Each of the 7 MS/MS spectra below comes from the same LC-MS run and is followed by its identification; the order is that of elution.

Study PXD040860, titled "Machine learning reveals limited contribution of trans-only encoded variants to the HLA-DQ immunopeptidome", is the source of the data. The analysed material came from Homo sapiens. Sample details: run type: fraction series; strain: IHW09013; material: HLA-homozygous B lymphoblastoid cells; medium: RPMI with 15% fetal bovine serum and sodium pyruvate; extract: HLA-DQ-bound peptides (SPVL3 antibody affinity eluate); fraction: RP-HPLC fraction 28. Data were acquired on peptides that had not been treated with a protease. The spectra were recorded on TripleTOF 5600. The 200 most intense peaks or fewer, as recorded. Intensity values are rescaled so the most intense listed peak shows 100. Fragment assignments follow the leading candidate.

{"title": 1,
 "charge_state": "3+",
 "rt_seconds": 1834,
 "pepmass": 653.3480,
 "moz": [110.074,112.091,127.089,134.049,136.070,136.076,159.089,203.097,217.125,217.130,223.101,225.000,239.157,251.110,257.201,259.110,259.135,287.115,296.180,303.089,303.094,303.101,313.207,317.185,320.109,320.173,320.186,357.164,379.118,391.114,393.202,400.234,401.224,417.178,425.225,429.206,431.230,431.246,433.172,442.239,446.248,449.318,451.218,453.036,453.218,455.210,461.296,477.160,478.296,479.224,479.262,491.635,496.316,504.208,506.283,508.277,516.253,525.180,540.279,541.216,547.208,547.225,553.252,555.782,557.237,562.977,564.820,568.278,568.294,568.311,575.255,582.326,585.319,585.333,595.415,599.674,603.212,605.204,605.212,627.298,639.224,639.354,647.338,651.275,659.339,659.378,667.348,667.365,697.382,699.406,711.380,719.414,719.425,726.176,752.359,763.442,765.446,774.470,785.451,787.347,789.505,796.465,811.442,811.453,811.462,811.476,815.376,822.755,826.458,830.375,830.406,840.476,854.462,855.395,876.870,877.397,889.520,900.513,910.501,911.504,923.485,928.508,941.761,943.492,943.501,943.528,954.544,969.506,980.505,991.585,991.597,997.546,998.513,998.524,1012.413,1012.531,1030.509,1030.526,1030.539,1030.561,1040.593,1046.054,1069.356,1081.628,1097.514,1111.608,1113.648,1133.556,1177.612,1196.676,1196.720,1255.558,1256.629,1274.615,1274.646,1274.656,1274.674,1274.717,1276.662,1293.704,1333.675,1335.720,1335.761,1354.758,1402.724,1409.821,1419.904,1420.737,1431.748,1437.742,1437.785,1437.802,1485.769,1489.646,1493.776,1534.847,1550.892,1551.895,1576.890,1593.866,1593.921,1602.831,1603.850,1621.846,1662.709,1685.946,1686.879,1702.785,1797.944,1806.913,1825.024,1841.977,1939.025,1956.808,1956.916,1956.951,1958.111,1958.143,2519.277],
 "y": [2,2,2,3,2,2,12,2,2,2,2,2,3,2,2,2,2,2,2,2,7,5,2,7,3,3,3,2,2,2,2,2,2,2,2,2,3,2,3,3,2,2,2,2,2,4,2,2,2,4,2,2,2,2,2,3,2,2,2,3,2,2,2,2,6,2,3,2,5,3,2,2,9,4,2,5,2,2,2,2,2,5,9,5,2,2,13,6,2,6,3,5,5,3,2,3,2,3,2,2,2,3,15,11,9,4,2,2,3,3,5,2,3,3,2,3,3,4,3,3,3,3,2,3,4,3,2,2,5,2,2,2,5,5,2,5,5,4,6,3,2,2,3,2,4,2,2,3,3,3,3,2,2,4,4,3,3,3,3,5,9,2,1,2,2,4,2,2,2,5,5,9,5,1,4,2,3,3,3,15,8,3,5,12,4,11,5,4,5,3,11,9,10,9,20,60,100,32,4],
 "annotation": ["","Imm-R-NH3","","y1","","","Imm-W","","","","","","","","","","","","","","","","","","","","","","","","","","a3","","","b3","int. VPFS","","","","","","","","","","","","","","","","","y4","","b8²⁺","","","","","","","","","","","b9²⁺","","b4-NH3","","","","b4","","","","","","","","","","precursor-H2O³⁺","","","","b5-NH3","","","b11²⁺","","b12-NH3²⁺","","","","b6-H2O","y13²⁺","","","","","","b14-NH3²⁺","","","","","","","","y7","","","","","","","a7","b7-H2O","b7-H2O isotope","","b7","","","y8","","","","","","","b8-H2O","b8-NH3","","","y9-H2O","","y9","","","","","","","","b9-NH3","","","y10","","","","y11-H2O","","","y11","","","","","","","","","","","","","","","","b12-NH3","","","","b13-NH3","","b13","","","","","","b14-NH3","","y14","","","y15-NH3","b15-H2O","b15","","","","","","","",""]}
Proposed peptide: [Acetyl]-TERRVPFSLLRGPSWD - 99%
Modifications: acetylation on the N-terminus
Theoretical neutral mass: 1957.0170 Da
Matched intensity: 23%
Backbone bonds with an ion: 12 of 15
Order taken from the database: T1-E2, L10-R11, S14-W15

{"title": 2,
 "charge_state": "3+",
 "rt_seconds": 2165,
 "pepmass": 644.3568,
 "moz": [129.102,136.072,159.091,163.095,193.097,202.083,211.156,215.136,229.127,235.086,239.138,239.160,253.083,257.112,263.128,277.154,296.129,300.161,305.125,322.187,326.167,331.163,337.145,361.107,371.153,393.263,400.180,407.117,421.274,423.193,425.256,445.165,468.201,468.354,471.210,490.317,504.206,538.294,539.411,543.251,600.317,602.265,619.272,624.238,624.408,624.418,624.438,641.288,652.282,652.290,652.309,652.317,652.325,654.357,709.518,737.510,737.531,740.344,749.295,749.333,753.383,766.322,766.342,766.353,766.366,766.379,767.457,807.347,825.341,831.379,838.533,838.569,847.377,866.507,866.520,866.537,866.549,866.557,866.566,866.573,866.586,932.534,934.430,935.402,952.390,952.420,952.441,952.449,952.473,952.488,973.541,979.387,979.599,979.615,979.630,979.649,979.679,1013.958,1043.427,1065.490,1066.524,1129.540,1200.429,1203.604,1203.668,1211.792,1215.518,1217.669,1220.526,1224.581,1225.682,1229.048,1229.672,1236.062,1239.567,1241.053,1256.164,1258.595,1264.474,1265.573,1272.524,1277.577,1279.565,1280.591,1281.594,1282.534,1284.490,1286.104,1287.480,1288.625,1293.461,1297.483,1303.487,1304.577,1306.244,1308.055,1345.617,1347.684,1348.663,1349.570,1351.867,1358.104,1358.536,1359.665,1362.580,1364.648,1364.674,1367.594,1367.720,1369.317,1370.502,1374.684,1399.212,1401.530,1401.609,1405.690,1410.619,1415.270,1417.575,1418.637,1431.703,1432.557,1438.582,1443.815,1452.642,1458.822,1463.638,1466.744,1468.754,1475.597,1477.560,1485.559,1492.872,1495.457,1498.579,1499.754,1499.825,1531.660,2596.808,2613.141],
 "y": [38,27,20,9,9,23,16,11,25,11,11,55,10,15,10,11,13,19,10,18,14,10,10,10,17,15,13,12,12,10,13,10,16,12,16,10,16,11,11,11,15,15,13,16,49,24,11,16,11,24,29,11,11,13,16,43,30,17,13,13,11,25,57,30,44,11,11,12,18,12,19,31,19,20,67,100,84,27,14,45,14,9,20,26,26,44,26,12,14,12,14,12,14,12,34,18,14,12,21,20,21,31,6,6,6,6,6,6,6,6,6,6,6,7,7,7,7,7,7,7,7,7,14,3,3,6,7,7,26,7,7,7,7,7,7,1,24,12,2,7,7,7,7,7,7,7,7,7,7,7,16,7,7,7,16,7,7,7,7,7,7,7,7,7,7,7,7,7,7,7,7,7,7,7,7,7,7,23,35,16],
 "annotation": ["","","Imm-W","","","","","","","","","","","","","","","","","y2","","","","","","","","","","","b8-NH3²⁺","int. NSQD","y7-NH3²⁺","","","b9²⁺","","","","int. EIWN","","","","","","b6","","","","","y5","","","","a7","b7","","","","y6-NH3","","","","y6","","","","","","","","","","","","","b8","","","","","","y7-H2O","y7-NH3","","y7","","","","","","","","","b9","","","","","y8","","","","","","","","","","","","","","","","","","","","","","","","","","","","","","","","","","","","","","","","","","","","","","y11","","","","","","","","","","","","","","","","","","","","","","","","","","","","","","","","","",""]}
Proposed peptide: RVVLVGLEIWNSQDRF - 90%
Modifications: none
Theoretical neutral mass: 1930.0425 Da
Matched intensity: 18%
Backbone bonds with an ion: 8 of 15
Order taken from the database: R1-V5, S12-D14, R15-F16

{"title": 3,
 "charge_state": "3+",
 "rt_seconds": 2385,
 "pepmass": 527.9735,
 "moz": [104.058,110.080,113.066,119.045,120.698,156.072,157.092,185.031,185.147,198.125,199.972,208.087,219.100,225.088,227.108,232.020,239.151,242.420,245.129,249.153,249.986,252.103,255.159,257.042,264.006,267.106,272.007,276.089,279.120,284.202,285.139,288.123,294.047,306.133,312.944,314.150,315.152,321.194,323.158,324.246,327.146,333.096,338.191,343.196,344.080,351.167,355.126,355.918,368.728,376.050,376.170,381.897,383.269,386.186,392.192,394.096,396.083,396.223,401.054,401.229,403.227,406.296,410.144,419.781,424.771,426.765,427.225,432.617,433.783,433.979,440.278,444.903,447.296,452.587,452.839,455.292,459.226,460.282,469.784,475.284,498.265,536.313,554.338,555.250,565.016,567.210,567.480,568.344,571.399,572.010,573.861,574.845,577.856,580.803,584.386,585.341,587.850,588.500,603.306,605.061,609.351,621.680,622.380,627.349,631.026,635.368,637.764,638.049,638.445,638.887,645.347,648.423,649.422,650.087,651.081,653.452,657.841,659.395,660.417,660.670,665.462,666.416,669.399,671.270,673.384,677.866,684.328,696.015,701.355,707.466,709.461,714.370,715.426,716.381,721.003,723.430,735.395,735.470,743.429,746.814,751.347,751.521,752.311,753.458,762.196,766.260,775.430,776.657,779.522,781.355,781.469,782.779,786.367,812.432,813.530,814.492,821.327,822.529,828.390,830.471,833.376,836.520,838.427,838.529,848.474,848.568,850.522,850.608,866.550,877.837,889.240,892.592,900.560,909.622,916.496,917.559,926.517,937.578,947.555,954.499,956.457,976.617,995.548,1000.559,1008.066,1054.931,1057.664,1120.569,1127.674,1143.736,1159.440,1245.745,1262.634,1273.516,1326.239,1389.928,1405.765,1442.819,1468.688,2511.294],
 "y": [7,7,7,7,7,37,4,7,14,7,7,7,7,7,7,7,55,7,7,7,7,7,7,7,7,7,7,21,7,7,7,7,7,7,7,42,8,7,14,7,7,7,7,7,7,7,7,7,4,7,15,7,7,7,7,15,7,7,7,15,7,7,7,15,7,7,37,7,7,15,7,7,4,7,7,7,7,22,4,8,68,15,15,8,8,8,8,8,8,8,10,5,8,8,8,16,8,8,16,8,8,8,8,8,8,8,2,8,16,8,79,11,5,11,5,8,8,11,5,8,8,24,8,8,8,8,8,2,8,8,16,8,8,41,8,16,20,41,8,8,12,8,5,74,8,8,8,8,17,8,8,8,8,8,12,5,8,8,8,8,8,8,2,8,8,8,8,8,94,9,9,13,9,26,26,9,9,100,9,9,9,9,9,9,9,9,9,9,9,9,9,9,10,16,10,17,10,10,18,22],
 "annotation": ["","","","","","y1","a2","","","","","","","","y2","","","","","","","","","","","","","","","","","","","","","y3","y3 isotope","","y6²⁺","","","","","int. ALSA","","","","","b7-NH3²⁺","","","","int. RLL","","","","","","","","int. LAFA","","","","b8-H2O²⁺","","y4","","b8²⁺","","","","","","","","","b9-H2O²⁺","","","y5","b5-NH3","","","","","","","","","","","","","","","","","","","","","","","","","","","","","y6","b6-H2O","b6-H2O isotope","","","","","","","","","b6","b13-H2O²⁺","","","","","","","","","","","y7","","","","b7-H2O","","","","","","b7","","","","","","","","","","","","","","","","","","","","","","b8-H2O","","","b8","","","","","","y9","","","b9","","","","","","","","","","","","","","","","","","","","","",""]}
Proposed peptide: SPVRLLSLAFALSAH - 99%
Modifications: none
Theoretical neutral mass: 1580.9039 Da
Matched intensity: 34%
Backbone bonds with an ion: 9 of 14
Order taken from the database: S1-L6

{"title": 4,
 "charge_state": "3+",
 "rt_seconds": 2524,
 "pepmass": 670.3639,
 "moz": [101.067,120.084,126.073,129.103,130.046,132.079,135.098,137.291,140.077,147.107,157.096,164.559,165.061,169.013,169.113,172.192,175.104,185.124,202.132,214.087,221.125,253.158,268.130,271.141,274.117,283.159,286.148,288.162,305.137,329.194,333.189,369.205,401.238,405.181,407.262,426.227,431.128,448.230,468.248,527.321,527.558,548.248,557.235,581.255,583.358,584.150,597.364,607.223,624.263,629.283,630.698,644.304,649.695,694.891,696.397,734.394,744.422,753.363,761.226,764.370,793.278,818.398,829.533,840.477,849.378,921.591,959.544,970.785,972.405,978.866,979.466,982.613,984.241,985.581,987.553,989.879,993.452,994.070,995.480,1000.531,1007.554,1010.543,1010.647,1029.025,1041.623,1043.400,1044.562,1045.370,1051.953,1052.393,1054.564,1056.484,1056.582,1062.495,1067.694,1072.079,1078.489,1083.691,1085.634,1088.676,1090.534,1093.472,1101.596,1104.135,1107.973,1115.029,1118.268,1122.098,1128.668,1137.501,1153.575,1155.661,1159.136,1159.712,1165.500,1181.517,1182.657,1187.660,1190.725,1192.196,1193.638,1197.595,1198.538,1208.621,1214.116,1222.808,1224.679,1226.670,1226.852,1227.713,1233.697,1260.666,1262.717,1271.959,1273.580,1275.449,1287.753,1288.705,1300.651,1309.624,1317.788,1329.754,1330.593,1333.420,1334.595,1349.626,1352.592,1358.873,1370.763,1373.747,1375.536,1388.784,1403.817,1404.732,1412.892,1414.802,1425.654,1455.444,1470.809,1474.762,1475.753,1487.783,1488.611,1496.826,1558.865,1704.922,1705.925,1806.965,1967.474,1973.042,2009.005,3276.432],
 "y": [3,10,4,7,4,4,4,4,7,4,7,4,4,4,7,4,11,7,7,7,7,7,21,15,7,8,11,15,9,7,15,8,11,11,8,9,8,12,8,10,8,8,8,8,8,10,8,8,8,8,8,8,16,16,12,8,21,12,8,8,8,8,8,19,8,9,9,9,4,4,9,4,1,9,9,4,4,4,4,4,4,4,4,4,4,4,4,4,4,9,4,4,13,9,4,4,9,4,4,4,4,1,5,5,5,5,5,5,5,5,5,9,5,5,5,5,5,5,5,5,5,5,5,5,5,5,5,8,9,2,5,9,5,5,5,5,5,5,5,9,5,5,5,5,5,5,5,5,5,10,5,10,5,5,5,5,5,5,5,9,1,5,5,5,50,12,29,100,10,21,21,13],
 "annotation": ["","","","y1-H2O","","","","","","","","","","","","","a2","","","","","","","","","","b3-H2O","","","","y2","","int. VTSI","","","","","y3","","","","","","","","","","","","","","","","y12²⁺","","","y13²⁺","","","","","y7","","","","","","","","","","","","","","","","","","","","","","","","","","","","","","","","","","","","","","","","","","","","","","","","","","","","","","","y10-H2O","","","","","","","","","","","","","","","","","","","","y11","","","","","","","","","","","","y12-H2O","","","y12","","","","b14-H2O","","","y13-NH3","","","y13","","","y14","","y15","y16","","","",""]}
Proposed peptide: TTTFAVTSILRVAAEDWK - 90%
Modifications: none
Theoretical neutral mass: 2008.0629 Da
Matched intensity: 24%
Backbone bonds with an ion: 9 of 17
Order taken from the database: S8-R11, V12-E15, W17-K18

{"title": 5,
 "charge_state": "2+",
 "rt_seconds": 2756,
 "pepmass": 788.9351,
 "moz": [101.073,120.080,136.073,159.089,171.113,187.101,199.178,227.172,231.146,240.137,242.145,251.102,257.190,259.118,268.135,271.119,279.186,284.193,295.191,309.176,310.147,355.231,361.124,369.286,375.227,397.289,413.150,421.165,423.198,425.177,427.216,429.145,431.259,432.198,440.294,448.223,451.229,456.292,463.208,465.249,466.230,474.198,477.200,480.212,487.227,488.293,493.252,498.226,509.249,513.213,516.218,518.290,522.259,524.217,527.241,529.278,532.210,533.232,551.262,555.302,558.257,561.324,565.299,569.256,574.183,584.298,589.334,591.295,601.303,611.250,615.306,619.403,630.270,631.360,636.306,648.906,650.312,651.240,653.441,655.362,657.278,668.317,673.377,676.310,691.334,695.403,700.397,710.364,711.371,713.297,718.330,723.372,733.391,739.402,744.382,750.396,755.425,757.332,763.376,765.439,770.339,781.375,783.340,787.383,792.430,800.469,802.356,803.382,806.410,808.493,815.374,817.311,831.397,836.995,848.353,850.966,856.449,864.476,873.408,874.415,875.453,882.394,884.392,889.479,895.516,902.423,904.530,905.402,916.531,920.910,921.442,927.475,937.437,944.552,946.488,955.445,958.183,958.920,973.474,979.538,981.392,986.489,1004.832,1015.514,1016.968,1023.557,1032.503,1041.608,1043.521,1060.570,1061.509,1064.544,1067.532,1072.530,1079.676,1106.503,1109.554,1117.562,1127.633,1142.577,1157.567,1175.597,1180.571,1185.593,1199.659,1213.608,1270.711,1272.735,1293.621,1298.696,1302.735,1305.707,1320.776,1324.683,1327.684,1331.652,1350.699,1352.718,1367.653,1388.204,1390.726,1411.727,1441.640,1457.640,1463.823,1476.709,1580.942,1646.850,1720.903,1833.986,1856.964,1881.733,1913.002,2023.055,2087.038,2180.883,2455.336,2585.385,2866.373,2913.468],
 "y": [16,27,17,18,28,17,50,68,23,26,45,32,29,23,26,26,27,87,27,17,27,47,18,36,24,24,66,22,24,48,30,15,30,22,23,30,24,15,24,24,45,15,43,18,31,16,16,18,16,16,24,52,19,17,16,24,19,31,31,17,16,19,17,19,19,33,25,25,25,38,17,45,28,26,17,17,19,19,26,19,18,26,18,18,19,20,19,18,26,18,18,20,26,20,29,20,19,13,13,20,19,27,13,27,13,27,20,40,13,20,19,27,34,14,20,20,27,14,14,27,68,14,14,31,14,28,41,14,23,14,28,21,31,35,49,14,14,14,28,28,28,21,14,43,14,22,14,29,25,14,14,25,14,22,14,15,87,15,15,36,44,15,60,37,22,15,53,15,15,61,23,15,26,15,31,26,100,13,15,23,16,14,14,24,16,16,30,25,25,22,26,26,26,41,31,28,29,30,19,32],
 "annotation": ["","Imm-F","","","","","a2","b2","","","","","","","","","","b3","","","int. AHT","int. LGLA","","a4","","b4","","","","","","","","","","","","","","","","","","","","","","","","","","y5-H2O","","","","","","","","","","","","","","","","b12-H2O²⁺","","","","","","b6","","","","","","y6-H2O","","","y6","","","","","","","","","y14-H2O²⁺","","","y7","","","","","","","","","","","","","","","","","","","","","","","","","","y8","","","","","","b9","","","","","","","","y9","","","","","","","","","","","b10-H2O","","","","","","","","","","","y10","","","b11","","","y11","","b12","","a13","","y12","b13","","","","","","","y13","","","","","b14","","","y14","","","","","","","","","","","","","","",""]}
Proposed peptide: ILGLAYAMAHTGVIF - 99%
Modifications: none
Theoretical neutral mass: 1575.8483 Da
Matched intensity: 23%
Backbone bonds with an ion: 13 of 14
Order taken from the database: H10-T11

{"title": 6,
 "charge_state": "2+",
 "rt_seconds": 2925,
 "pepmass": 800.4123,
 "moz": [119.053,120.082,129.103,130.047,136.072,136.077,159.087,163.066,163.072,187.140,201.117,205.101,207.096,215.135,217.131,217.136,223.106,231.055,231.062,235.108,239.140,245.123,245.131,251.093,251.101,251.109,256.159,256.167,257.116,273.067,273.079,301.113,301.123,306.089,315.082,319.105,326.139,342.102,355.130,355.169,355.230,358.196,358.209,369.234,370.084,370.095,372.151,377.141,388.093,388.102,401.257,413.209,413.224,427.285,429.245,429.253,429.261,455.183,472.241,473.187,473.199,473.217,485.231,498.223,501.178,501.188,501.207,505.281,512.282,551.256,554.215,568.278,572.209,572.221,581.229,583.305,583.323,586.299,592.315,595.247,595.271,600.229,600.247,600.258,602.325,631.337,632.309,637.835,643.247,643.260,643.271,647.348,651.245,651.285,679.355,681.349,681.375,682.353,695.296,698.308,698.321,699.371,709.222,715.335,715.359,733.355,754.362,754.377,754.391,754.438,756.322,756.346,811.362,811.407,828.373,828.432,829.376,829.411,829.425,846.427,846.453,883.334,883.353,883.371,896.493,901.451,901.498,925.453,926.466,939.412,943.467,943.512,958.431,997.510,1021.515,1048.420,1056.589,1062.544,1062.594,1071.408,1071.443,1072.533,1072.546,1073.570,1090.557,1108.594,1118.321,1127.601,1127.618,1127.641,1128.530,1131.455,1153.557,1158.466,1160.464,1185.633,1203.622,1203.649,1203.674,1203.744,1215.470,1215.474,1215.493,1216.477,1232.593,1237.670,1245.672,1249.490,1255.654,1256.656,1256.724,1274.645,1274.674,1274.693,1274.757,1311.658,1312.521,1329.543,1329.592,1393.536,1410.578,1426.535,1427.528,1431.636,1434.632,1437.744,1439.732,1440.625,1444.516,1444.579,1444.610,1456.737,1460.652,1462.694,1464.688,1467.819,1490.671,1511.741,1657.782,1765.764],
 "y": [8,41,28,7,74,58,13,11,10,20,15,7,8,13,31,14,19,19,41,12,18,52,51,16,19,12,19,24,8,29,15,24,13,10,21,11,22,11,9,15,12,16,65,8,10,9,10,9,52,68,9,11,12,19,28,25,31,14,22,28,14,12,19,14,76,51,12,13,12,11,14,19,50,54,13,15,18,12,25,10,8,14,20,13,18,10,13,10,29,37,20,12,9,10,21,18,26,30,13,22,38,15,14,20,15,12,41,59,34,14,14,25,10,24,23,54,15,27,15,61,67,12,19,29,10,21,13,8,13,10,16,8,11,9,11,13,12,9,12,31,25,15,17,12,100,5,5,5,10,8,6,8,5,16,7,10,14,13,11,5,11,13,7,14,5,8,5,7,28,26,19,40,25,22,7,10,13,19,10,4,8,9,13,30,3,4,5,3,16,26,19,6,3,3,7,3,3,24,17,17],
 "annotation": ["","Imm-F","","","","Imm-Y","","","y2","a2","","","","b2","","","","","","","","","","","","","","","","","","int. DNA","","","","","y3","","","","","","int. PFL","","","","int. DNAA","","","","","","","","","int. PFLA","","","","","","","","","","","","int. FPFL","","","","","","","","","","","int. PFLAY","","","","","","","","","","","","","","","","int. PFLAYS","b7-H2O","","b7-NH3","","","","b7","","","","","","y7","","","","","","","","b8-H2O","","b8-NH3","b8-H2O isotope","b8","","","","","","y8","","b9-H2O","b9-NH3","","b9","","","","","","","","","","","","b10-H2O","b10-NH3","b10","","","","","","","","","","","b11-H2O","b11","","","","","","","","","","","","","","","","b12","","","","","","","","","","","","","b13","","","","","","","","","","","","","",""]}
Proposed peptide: LTLDNAAFPFLAYSG - 90%
Modifications: none
Theoretical neutral mass: 1598.7981 Da
Matched intensity: 23%
Backbone bonds with an ion: 8 of 14
Order taken from the database: L1-T2, L3-A7, S14-G15

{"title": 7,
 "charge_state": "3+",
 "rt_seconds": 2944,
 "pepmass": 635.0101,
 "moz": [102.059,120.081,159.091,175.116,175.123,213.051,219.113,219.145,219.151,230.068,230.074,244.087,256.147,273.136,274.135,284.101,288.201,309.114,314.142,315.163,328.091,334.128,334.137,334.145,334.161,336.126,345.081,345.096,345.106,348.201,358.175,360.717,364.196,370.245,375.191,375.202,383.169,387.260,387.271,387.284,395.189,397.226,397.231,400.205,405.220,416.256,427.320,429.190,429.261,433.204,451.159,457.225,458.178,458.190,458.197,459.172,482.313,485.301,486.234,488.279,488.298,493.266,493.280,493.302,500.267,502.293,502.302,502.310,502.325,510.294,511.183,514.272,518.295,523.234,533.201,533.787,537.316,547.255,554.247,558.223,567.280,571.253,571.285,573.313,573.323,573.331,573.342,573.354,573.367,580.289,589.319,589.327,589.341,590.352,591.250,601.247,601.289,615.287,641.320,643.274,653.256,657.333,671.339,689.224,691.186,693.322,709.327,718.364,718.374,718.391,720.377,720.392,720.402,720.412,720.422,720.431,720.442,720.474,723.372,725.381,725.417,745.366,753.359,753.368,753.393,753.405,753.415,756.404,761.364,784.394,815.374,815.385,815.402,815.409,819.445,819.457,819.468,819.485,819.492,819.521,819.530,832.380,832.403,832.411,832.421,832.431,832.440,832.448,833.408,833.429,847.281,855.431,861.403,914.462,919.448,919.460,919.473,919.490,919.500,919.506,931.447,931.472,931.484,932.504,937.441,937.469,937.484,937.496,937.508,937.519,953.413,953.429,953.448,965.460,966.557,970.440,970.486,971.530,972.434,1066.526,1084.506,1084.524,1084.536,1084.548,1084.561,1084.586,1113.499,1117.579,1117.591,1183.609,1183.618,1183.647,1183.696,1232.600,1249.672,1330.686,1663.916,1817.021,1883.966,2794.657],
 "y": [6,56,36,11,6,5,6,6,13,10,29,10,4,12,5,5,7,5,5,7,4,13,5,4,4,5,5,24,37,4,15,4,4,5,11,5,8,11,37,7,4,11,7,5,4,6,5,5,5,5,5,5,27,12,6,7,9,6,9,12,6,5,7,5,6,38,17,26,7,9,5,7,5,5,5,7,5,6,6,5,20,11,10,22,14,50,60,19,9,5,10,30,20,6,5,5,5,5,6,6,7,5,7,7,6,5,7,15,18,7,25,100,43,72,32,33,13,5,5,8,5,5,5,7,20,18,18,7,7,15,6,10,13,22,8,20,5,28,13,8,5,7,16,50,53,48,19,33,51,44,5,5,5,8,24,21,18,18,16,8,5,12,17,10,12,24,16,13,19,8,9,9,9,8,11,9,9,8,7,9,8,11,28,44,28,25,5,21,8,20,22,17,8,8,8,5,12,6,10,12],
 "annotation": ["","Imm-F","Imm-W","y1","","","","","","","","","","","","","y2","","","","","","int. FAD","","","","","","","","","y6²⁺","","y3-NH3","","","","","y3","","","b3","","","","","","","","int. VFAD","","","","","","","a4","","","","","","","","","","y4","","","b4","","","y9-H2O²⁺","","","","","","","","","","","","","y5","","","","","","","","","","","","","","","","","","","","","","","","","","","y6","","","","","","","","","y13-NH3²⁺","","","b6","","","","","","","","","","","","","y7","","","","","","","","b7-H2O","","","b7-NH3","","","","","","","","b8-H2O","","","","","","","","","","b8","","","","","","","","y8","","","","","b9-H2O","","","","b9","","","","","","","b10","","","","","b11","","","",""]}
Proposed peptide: IPWLNEPSFVFADVIR - 99%
Modifications: none
Theoretical neutral mass: 1902.0040 Da
Matched intensity: 21%
Backbone bonds with an ion: 11 of 15
Order taken from the database: I1-W3, N5-E6, P7-S8